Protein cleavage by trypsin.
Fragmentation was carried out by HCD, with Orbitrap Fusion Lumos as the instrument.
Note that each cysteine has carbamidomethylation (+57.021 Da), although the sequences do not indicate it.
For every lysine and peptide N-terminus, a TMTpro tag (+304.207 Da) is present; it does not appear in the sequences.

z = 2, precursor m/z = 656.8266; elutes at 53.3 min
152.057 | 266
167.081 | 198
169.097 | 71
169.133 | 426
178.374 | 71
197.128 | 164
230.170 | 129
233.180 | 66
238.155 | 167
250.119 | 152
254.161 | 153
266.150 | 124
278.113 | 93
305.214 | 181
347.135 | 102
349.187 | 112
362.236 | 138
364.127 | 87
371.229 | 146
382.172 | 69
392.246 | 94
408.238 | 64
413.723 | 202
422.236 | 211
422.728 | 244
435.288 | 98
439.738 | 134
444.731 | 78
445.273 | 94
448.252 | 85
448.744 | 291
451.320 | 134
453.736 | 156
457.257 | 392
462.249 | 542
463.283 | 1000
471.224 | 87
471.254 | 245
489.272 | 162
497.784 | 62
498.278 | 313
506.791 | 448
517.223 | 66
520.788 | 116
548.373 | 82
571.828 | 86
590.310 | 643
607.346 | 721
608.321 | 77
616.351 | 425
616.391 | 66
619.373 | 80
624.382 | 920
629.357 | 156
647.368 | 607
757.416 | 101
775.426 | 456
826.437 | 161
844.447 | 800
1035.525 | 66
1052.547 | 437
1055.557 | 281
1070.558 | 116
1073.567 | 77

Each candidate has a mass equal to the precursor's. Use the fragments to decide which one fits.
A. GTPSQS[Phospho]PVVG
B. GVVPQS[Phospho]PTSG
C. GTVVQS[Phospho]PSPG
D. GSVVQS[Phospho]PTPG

A. Per candidate, the matched b and y ions number 5 for A, 1 for B, 2 for C and 1 for D.

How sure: 0.99
Matched peaks:
305.214 → intact tag
362.236 → b1
364.127 → int. S[Phospho]PV
371.229 → y4
435.288 → a2
445.273 → b2-H2O
463.283 → b2
619.373 → a4
629.357 → b4-H2O
647.368 → b4
757.416 → b5-H2O
775.426 → b5
844.447 → b6-H3PO4